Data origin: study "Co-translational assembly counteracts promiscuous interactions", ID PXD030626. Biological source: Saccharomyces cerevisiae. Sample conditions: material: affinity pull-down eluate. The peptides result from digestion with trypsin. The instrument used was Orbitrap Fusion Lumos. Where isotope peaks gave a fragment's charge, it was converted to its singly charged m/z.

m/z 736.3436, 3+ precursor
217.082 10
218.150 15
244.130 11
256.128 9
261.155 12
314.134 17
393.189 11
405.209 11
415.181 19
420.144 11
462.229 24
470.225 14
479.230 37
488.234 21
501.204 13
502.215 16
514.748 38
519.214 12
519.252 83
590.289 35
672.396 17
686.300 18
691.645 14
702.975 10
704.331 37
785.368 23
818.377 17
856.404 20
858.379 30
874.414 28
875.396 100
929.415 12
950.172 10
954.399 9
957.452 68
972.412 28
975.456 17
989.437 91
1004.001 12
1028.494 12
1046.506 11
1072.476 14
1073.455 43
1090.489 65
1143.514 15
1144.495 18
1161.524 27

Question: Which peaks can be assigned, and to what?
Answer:
- internal TD, 217.082
- y2-NH3, 244.130
- y2, 261.155
- internal PTD, 314.134
- y4, 405.209
- internal PTDT, 415.181
- y5, 462.229
- internal PTDTS, 502.215
- y6, 519.252
- y7, 590.289
- y8, 704.331
- b8-H2O, 785.368
- y9, 818.377
- b9-H2O, 856.404
- b9, 874.414
- y10, 875.396
- b10-H2O, 957.452
- y11-NH3, 972.412
- b10, 975.456
- y11, 989.437
- b11-H2O, 1028.494
- b11, 1046.506
- y12-H2O, 1072.476
- y12-NH3, 1073.455
- y12, 1090.489
- y13-H2O, 1143.514
- y13-NH3, 1144.495
- y13, 1161.524

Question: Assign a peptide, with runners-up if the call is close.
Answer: VPTDTSTTATAATNGNNAGGGSNK (prob. 99%)

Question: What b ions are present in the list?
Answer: b9, b10 and b11.

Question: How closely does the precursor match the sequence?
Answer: Using the theoretical m/z of 736.3439, one obtains an error of -0.4 ppm.

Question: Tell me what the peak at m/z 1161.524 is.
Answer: m/z 1161.524, ion y13, the last 13 residues (ATNGNNAGGGSNK), charge 1+.